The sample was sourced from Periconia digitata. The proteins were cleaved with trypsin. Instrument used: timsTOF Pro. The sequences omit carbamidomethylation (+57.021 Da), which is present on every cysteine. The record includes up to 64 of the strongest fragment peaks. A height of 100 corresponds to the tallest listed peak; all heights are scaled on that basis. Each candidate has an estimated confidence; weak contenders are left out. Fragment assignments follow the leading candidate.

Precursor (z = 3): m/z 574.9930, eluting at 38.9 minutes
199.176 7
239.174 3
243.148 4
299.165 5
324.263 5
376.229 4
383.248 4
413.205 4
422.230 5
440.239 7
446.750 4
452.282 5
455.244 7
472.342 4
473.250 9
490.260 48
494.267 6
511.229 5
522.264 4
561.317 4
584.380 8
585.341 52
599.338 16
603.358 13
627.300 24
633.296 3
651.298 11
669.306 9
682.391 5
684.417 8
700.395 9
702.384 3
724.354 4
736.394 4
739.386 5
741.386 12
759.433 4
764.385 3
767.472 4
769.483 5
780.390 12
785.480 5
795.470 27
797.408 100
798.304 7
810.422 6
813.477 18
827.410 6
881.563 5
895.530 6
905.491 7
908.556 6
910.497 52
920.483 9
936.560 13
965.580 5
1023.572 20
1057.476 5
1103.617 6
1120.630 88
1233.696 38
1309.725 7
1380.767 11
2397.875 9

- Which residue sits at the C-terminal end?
  Lysine (K).

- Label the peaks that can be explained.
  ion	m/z
y3	413.205
y5	627.300
y7	797.408
y8	910.497
y9	1023.572
y10	1120.630
y11	1233.696
y12	1380.767
b4	490.260
b5	603.358
b6	700.395
b7	813.477
y7-NH3	780.390
y8-H2O²⁺	446.750
y10-NH3	1103.617
b5-H2O	585.341
b6-H2O	682.391
b7-H2O	795.470
b8-H2O	908.556
b9-H2O	965.580
a7	785.480

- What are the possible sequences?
  QTIFLPLIGLVDHEK
Confidence: 0.99